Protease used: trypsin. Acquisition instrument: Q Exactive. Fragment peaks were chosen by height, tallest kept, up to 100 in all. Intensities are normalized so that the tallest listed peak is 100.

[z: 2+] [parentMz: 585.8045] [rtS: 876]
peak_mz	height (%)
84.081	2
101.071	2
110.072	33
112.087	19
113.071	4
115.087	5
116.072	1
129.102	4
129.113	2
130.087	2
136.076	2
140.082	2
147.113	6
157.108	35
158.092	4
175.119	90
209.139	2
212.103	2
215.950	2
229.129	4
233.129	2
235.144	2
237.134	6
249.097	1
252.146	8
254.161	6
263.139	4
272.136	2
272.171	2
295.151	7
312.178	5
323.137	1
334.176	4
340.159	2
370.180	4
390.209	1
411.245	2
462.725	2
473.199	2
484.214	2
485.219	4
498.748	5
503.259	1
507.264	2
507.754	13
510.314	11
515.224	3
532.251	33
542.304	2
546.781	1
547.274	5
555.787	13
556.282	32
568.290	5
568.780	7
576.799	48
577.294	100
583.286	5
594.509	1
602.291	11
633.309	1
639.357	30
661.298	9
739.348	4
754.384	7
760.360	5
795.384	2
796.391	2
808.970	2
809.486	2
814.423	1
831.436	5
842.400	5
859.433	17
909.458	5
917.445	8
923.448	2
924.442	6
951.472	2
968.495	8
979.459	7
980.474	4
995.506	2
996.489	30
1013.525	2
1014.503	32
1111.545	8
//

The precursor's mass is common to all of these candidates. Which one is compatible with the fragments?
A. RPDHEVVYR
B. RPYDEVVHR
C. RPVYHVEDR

Which one? B, RPYDEVVHR. Matches among the b and y ions: 7 for A, 16 for B and 7 for C.

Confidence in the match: firm, 99%
Explained peaks: 110.072 immonium H | 112.087 immonium R-NH3 | 129.113 a1 | 136.076 immonium Y | 157.108 y1-H2O | 158.092 y1-NH3 | 175.119 y1 | 237.134 b2-NH3 | 254.161 b2 | 295.151 y2-NH3 | 312.178 y2 | 411.245 y3 | 498.748 b8++ | 507.754 y8++ | 510.314 y4 | 515.224 b4-NH3 | 532.251 b4 | 576.799 precursor-H2O++ | 577.294 precursor-NH3++ | 639.357 y5 | 661.298 b5 | 754.384 y6 | 760.360 b6 | 831.436 a7 | 842.400 b7-NH3 | 859.433 b7 | 917.445 y7 | 968.495 a8 | 979.459 b8-NH3 | 996.489 b8 | 1014.503 y8